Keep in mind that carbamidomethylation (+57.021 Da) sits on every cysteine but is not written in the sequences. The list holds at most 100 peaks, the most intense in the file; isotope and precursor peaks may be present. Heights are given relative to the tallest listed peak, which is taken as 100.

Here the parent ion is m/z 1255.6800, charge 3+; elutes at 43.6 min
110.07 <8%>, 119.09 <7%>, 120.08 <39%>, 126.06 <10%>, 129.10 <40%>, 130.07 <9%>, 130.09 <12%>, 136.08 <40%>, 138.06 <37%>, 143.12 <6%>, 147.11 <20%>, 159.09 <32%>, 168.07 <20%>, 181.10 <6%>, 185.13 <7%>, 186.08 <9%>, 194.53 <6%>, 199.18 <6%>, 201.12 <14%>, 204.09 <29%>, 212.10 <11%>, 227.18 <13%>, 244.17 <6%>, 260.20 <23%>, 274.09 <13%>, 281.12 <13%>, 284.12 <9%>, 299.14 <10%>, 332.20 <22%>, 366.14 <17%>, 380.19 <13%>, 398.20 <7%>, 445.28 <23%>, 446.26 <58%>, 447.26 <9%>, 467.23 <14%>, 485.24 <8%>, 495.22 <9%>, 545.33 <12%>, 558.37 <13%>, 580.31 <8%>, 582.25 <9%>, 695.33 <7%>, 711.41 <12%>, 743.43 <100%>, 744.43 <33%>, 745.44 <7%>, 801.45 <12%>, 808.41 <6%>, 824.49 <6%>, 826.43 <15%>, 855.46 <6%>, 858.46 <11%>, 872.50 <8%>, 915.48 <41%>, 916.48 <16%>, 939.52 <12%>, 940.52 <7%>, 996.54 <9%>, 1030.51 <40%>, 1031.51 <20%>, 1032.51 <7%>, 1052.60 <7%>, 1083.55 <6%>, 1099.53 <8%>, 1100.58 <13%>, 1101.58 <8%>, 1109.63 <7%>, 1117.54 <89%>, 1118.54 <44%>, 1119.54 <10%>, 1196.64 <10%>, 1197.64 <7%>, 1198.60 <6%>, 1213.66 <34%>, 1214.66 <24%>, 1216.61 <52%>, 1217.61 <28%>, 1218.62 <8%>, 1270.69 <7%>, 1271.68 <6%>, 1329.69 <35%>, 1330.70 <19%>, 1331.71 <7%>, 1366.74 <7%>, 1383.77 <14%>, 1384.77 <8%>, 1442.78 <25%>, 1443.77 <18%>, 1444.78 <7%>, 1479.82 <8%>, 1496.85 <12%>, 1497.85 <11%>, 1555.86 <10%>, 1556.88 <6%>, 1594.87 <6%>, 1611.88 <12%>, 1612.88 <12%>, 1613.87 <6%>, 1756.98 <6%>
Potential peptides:
1. AIFILNEANNLGLLDPN[Deamidated]SVSLIILVSDGDPTVGELK (fair)
2. AIFILNEANNLGLLDPNSVSLIILVSDGDPTVGELK at M+1 (speculative)
Observed mass: 3764.018 Da
Ion assignments under the best match: 147.11 y1 | 260.20 y2 | 446.26 y4 | 545.33 y5 | 743.43 y7 | 858.46 y8 | 915.48 y9 | 1030.51 y10 | 1117.54 y11 | 1216.61 y12 | 1329.69 y13 | 1442.78 y14 | 1555.86 y15 | 185.13 b2 | 332.20 b3 | 445.28 b4 | 558.37 b5 | 801.45 b7 | 872.50 b8 | 1100.58 b10 | 1213.66 b11 | 1270.69 b12 | 1383.77 b13 | 1496.85 b14 | 1611.88 b15 | 129.10 y1-H2O | 130.09 y1-NH3 | 1099.53 y11-H2O | 1198.60 y12-H2O | 855.46 b8-NH3 | 1083.55 b10-NH3 | 1196.64 b11-NH3 | 1366.74 b13-NH3 | 1479.82 b14-NH3 | 199.18 internal IL-CO | 201.12 internal SL | 227.18 internal IL | 120.08 Imm-F | 447.26 y4+i | 744.43 y7+i | 745.44 y7+2i | 916.48 y9+i | 1031.51 y10+i | 1032.51 y10+2i | 1101.58 b10+i | 1118.54 y11+i | 1119.54 y11+2i | 1197.64 b11-NH3+i | 1214.66 b11+i | 1217.61 y12+i | 1218.62 y12+2i | 1330.70 y13+i | 1384.77 b13+i | 1443.77 y14+i | 1444.78 y14+2i | 1497.85 b14+i | 1612.88 b15+i | 1613.87 b15+2i

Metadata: The material is from Homo sapiens. Sample conditions: material: blood plasma; clinical group: obesity; extract: undepleted plasma digest. Proteins were digested with trypsin. The spectra were recorded with HCD fragmentation.